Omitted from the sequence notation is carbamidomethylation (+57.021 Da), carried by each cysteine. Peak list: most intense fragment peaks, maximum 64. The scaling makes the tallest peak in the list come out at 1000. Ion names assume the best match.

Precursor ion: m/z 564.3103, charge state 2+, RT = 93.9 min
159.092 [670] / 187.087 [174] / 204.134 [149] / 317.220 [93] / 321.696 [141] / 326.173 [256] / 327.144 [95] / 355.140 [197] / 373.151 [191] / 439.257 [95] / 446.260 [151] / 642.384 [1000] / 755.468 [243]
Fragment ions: 159.092 -> imm(W), 204.134 -> y2, 317.220 -> y3, 321.696 -> y6²⁺, 326.173 -> internal PVE, 355.140 -> b3-H2O, 373.151 -> b3, 439.257 -> internal LPVE, 446.260 -> y4, 642.384 -> y6, 755.468 -> y7
Proposed peptide: EGWLPVEIGK
Probability correct: 99%
PTMs: none | Mass error: +3.4 ppm | Intensity explained: 92% | Bonds covered: 5 of 9 | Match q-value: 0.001 | Species: Ramazzottius varieornatus

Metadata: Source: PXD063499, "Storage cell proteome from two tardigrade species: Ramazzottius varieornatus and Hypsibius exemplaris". Species in the dataset: Ramazzottius varieornatus and Hypsibius exemplaris. Conditions of this sample: material: storage cells; treatment: starved 48 h. Digestion was done with trypsin. Mass spectrometer Orbitrap Exploris 480, fragmentation HCD.